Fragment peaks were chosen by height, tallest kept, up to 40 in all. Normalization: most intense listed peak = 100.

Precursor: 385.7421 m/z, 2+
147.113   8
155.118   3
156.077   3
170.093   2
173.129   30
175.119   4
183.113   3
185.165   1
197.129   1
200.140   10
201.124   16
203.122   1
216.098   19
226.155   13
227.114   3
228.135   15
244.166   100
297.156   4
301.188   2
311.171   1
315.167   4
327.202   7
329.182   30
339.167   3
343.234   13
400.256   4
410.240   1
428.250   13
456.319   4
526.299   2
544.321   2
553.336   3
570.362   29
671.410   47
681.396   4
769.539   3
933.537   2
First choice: VTNIVPK - confident
Modifications: none
Backbone bonds with an ion: 6 of 6
From protein: Dolichyl-diphosphooligosaccharide--protein glycosyltransferase subunit STT3B (Stt3b, Q3TDQ1)
Protein positions: 784-790
Taxon: Mus musculus
Labelled peaks: y1 at 147.113, a2 at 173.129, b2-H2O at 183.113, internal-VP at 197.129, internal-NI-CO at 200.140, b2 at 201.124, internal-TN at 216.098, y2-H2O at 226.155, internal-NI at 228.135, y2 at 244.166, b3-H2O at 297.156, internal-TNI-H2O at 311.171, b3 at 315.167, y6-H2O++ at 327.202, internal-TNI at 329.182, y3 at 343.234, a4 at 400.256, b4-H2O at 410.240, b4 at 428.250, y4 at 456.319, y5-NH3 at 553.336, y5 at 570.362, y6 at 671.410

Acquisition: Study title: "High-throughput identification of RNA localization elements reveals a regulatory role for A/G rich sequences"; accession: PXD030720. The sample was prepared from Mus musculus. Experimental condition: material: RNA pull-down eluate from differentiated neuronal cell lysate; extract: desthiobiotinylated RNA affinity purification. The sample was digested using trypsin. Measured on Q Exactive HF. Note that fragments of known charge are reported as if singly charged.